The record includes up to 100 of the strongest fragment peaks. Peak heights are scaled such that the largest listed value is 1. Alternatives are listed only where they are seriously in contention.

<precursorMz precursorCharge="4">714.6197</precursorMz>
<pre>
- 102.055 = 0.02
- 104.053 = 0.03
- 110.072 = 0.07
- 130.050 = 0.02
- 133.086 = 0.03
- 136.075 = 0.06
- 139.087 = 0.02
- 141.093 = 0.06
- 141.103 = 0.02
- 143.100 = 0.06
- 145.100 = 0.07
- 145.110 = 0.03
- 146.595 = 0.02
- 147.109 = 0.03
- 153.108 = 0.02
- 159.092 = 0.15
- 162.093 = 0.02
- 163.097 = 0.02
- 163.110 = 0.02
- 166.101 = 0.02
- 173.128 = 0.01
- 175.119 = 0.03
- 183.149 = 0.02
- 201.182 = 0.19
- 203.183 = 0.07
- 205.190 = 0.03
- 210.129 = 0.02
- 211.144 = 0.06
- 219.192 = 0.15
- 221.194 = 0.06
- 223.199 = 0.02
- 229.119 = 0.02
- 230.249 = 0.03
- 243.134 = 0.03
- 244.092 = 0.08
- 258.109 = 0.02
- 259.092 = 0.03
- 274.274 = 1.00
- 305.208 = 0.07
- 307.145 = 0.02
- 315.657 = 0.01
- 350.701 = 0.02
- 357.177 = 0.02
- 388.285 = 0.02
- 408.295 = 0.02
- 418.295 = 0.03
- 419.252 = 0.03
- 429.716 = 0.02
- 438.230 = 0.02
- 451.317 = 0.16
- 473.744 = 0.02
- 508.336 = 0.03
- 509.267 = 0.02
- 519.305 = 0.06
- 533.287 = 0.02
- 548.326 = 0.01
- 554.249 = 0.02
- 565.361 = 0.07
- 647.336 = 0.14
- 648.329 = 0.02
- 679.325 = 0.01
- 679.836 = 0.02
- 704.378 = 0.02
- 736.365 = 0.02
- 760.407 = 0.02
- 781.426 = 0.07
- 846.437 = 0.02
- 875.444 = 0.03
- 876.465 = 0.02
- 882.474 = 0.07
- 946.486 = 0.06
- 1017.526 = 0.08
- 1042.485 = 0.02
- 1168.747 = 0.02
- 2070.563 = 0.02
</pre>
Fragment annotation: 451.317 = y1, 647.336 = b3, 1017.526 = b7, 882.474 = y5, 305.208 = intact tag, 565.361 = y2, 781.426 = y4, 946.486 = b6, 419.252 = b1, 104.053 = immonium M, 875.444 = b5, 102.055 = immonium E, 760.407 = b4, 533.287 = b2, 548.326 = y2-NH3
Suggested sequence: (itraq8)-NNNIDAAIENIENMLTSENK(itraq8)
Probability: 0.90
Competing matches: n/a
PTMs: an iTRAQ 8-plex tag on the N-terminus and an iTRAQ 8-plex tag on K20 | Bond coverage: 11 of 19 | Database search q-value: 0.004 | Protein: Leucine-rich PPR motif-containing protein, mitochondrial (LRPPRC, P42704) | Residues: 1190-1209 | Order not shown by the fragments: I8-L15, S17-E18

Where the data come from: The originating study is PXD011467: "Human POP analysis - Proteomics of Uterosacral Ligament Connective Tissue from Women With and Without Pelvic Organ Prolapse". Biological source: Homo sapiens. Sample details: material: uterosacral ligament connective tissue. Proteolysis was carried out with trypsin. The experiment used Q Exactive as its mass spectrometer.